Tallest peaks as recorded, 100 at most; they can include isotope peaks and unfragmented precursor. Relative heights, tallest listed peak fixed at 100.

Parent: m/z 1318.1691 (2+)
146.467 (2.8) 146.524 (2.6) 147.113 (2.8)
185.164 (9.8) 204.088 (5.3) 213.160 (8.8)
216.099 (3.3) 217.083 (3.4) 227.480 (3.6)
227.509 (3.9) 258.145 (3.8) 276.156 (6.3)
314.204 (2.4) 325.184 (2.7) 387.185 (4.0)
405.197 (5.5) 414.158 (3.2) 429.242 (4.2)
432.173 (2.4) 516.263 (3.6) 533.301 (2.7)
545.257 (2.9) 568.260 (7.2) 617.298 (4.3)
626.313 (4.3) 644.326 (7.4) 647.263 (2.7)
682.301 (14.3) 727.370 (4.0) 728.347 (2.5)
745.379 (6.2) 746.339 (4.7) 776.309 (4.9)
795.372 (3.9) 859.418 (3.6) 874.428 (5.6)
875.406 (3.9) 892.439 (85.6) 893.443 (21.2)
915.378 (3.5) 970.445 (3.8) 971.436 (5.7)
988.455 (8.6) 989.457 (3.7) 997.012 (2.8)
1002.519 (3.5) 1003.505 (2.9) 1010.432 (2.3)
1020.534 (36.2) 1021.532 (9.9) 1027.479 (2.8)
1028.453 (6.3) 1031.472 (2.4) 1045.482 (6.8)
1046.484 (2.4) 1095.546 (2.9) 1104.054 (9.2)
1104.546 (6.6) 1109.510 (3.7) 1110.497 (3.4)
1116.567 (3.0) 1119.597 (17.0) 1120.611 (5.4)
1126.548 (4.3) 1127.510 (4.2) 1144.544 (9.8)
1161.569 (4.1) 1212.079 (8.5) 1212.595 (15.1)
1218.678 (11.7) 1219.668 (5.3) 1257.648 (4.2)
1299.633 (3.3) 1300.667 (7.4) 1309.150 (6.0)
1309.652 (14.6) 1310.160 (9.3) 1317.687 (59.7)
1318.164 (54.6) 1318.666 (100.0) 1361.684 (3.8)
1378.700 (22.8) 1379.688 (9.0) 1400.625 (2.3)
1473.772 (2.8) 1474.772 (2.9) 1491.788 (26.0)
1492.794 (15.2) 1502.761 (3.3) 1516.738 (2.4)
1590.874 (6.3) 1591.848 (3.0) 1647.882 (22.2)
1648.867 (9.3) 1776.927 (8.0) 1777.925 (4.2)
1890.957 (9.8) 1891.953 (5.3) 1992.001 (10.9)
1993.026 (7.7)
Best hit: IVTDSQTNEGVLC(cam)VVKPLNYEEK
Estimated confidence: very strong
Formula: C114H187N29O40S; Mass error: +1.0 ppm; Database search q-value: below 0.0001; Protein match: Desmocollin-2 (DSC2, P33545); Residues: 360-382; Precursor neutral mass: 2634.324 Da
Identified fragments: 1318.67 p(2+) iso1, 892.44 y7, 1318.16 p(2+), 1020.53 y8, 1491.79 y12, 1378.70 y11, 1647.88 y14, 893.44 y7 iso1, 1119.60 y9, 1492.79 y12 iso1, 1309.65 p-17(2+), 682.30 y5, 1218.68 y10, 1992.00 y17, 1021.53 y8 iso1, 185.16 a2, 1890.96 y16, 1144.54 b11, 1310.16 p-17(2+) iso1, 1104.05 y19(2+), 213.16 b2, 988.46 b9, 1212.08 y21(2+), 1776.93 y15, 644.33 b6, 568.26 y4, 1045.48 b10, 1104.55 y19(2+) iso1, 1590.87 y13, 1028.45 b10-17, 276.16 y2, 745.38 b7, 1309.15 p-18(2+), 971.44 b9-17, 874.43 y7-18, 405.20 y3, 1891.95 y16 iso1, 746.34 internal PLNYEE, 1126.55 b11-18, 626.31 b6-18, 1127.51 b11-17, 1257.65 b12, 1777.93 y15 iso1, 429.24 b4, 1161.57 y20(2+), 727.37 b7-18, 387.19 y3-18, 875.41 y7-17, 795.37 y6, 970.45 b9-18, 1361.68 y11-17, 258.15 y2-18, 989.46 b9 iso1, 859.42 b8, 516.26 b5, 1002.52 y8-18, 217.08 internal TD, 216.10 internal SQ, 1003.51 y8-17, 1095.55 y19-17(2+), 1474.77 y12-17, 147.11 y1, 1473.77 y12-18, 1027.48 b10-18, 728.35 b7-17, 432.17 internal TDSQ, 1516.74 b14, 314.20 b3, 1046.48 b10 iso1, 1400.63 b13-17

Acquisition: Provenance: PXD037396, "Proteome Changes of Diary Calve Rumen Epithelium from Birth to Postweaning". Organism: Bos taurus. Recorded for this sample: strain: Holstein; material: rumen epithelium. The protease used was trypsin. Fragmentation by HCD; spectra measured on Q Exactive HF.